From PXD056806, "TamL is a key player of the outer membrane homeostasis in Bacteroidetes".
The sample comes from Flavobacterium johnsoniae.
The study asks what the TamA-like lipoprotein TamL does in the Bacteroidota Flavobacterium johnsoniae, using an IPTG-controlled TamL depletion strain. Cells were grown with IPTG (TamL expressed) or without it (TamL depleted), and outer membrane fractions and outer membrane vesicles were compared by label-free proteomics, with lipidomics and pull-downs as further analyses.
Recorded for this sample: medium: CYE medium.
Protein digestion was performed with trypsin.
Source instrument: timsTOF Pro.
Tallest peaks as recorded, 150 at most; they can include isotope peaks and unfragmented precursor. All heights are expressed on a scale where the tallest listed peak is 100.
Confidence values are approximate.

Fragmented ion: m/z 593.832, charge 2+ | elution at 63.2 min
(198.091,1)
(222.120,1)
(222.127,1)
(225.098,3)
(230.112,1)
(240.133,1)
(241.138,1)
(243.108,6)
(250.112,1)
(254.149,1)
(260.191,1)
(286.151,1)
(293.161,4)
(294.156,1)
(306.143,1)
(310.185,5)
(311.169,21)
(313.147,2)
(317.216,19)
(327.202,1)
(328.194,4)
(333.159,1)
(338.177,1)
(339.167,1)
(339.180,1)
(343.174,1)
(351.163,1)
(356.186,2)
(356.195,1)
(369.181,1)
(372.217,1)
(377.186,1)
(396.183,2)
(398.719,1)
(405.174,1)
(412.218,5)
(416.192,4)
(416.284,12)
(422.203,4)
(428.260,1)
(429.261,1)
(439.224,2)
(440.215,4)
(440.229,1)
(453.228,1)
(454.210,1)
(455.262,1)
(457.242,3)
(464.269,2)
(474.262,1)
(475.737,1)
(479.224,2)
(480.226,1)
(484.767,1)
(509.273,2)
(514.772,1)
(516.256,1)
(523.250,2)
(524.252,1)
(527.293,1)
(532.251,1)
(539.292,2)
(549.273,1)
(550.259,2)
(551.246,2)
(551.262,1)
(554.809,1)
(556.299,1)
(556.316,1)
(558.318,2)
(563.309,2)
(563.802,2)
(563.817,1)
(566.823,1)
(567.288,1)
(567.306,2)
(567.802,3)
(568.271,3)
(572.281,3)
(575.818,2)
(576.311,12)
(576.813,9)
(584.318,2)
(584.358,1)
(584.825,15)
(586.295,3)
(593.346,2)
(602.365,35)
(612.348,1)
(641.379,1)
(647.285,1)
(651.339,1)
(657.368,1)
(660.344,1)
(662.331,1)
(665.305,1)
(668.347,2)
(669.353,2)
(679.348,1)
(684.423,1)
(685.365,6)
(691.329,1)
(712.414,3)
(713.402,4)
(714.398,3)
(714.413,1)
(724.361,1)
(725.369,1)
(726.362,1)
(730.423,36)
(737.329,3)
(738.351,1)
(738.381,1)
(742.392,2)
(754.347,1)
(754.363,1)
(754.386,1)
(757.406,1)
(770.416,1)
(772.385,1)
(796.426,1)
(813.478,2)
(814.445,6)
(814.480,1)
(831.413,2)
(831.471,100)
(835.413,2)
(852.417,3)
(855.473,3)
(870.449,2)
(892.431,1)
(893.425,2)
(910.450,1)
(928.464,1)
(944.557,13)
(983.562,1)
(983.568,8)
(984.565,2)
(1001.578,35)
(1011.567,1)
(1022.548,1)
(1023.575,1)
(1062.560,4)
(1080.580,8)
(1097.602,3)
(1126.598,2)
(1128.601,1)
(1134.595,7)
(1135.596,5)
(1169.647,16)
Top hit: ANGLTQWVGIK (99%)
Chemical formula: C54H87N15O15
Intensity explained: 59%
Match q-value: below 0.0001
Observed mass: 1185.649 Da
Order not shown by the fragments: G9-K11
Peak labels:
225.098  b3-H2O
230.112  int TQ
243.108  b3
317.216  y3
328.194  a4
338.177  b4-H2O
339.167  b4-NH3
343.174  int WVG
356.186  b4
416.192  int TQW
416.284  y4
439.224  b5-H2O
440.215  b5-NH3
440.229  b5-H2O iso1
457.242  b5
464.269  y8-NH3^2
558.318  y10^2
567.288  b6-H2O
568.271  b6-NH3
584.825  precursor-H2O^2
602.365  y5
713.402  y6-NH3
730.423  y6
754.347  b7-NH3
814.445  y7-NH3
831.471  y7
852.417  b8-H2O
870.449  b8
910.450  b9-NH3
944.557  y8
983.568  y9-H2O
984.565  y9-H2O iso1
1001.578  y9
1022.548  b10-H2O
1097.602  y10-H2O